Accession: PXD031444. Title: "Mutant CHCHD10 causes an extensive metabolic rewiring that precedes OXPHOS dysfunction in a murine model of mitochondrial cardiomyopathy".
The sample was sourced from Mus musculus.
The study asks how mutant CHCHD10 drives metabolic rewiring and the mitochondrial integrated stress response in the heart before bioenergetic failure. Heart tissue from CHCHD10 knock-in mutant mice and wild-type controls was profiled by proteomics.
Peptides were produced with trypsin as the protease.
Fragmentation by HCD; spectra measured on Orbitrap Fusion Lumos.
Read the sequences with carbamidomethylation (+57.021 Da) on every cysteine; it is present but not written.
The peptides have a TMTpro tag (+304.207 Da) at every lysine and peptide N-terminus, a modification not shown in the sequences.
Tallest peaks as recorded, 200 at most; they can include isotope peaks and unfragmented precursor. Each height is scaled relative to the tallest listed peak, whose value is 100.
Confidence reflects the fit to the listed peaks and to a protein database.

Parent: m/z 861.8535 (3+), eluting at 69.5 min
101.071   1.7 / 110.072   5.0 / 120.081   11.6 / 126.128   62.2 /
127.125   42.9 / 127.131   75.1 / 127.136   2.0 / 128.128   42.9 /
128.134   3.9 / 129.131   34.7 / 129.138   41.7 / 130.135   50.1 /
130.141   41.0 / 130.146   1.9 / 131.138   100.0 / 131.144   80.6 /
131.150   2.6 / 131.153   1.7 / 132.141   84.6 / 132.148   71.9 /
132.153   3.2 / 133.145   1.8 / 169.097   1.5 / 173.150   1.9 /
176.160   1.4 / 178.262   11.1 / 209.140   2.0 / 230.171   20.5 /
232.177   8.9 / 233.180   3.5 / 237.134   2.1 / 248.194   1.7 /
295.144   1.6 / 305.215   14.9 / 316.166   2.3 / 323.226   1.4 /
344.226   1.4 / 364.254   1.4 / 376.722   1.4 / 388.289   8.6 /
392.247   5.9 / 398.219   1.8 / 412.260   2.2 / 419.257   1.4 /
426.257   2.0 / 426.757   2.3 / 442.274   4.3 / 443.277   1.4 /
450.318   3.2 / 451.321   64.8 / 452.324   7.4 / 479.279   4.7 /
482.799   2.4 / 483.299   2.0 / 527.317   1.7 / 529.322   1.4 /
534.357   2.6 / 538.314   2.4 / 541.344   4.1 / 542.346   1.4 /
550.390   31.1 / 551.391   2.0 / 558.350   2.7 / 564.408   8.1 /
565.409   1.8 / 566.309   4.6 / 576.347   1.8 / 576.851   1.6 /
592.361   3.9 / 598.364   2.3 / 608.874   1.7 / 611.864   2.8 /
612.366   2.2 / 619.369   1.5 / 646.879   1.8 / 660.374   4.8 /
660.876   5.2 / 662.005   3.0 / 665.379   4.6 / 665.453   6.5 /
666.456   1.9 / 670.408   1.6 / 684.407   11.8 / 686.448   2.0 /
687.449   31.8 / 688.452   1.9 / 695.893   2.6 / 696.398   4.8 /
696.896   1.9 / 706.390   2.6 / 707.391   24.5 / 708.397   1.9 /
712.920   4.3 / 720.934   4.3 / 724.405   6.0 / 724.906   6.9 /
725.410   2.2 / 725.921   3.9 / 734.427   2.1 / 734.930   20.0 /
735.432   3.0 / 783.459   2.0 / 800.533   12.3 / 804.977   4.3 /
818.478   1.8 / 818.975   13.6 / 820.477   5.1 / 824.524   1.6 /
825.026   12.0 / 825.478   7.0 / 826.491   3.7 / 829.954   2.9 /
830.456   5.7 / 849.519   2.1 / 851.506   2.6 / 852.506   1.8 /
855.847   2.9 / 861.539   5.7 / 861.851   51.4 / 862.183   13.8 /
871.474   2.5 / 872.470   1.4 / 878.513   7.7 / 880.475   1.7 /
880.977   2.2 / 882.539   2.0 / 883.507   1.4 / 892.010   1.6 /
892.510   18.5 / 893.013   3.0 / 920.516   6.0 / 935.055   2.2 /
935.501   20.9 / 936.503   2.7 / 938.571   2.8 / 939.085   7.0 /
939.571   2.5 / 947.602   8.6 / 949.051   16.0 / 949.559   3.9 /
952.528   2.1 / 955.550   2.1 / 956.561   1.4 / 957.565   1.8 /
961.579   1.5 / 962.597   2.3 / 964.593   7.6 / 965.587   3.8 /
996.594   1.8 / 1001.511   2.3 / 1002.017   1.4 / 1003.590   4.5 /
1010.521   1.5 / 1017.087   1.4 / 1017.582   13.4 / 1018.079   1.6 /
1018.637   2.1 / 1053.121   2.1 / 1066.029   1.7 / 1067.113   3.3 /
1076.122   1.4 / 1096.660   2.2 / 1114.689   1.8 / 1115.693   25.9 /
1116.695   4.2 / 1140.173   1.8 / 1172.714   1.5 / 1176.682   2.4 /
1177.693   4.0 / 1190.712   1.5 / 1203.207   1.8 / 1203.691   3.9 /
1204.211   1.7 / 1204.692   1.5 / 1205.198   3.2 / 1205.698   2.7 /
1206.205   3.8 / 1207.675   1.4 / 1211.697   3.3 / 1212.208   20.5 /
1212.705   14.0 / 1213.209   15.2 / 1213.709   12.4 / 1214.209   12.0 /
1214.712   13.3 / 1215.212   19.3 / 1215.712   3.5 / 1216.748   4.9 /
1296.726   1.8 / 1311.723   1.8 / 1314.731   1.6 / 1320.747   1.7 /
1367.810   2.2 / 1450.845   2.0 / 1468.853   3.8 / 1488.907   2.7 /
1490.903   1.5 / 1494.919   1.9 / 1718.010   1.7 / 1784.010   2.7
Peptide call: SSLDLDKTPAFLHVK - 99%
Mods: only the fixed ones
Chemical formula: C100[13C]21H198N22[15N]6O32
Intensity explained: 74%
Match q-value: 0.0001
From protein: Nebulette (Nebl, Q0II04)
Location: 352-366
Organism: Mus musculus
Stretches of unproven order: none
Ion assignments:
* 110.072 = immonium H
* 120.081 = immonium F
* 126.128 = reporter
* 127.125 = reporter
* 127.131 = reporter
* 127.136 = reporter
* 128.128 = reporter
* 128.134 = reporter
* 129.131 = reporter
* 129.138 = reporter
* 130.135 = reporter
* 130.141 = reporter
* 130.146 = reporter
* 131.138 = reporter
* 131.144 = reporter
* 131.150 = reporter
* 132.141 = reporter
* 132.148 = reporter
* 132.153 = reporter
* 133.145 = reporter
* 169.097 = int. PA
* 209.140 = int. HV-CO
* 237.134 = int. HV
* 305.215 = cleaved tag
* 316.166 = int. PAF
* 344.226 = y3^2
* 364.254 = a1
* 392.247 = b1
* 398.219 = int. FLH
* 451.321 = y1
* 452.324 = y1+i
* 479.279 = b2
* 534.357 = int. KT
* 550.390 = y2
* 551.391 = y2+i
* 558.350 = y7^2
* 566.309 = int. PAFLH
* 592.361 = b3
* 608.874 = y8^2
* 665.379 = int. PAFLHV
* 684.407 = b7^2
* 687.449 = y3
* 688.452 = y3+i
* 707.391 = b4
* 708.397 = b4+i
* 725.921 = b8-H2O^2
* 734.930 = b8^2
* 735.432 = b8^2+i
* 783.459 = b9^2
* 800.533 = y4
* 818.975 = b10^2
* 820.477 = b5
* 825.026 = y9^2
* 855.847 = parent-H2O^3
* 861.851 = parent^3
* 862.183 = parent^3+i
* 882.539 = y10^2
* 883.507 = b11-H2O^2
* 892.510 = b11^2
* 893.013 = b11^2+i
* 935.501 = b6
* 936.503 = b6+i
* 939.085 = y11^2
* 947.602 = y5
* 949.051 = b12^2
* 949.559 = b12^2+i
* 996.594 = y12^2
* 1017.582 = b13^2
* 1018.079 = b13^2+i
* 1018.637 = y6
* 1067.113 = b14^2
* 1096.660 = y14^2
* 1115.693 = y7
* 1116.695 = y7+i
* 1216.748 = y8
* 1367.810 = b7
* 1450.845 = b8-H2O
* 1468.853 = b8
* 1784.010 = b11
Probable co-eluting peptide: HVGPGVLSM[+15.9949]ANAGPNTNGSQFFICTIK (4+), giving b2 541.344, y2 564.408, b3 598.364, y3 665.453, b6 851.506, y5 938.571, b7 964.593